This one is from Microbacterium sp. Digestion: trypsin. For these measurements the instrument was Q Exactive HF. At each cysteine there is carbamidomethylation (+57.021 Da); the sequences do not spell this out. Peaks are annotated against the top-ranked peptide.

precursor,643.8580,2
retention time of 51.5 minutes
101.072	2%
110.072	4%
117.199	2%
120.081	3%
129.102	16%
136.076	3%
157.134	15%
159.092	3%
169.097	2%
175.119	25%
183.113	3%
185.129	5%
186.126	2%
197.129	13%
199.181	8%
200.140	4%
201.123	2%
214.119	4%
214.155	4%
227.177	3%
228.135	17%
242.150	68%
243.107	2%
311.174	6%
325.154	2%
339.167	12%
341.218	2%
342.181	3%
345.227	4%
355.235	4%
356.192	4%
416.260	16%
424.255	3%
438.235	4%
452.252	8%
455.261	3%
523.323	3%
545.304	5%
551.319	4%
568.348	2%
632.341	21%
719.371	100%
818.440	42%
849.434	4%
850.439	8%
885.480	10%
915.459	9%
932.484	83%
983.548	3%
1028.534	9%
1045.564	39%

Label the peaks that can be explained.
175.119: y1, 345.227: y3, 416.260: y4, 545.304: y5, 632.341: y6, 719.371: y7, 818.440: y8, 932.484: y9, 1045.564: y10, 242.150: b3, 355.235: b4, 568.348: b6, 915.459: y9-NH3, 1028.534: y10-NH3, 452.252: b5-NH3, 551.319: b6-NH3, 101.072: a2, 214.155: a3, 157.134: internal-AI-CO, 185.129: internal-AI, 186.126: internal-NV-CO, 199.181: internal-IL-CO, 200.140: internal-LN-CO, 214.119: internal-NV, 227.177: internal-IL, 228.135: internal-LN, 341.218: internal-ILN

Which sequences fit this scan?
1) GAILNVSSEAGLR, 0.99

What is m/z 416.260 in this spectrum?
The identity of the m/z 416.260 peak is y4: the last 4 residues (AGLR), charge 1+.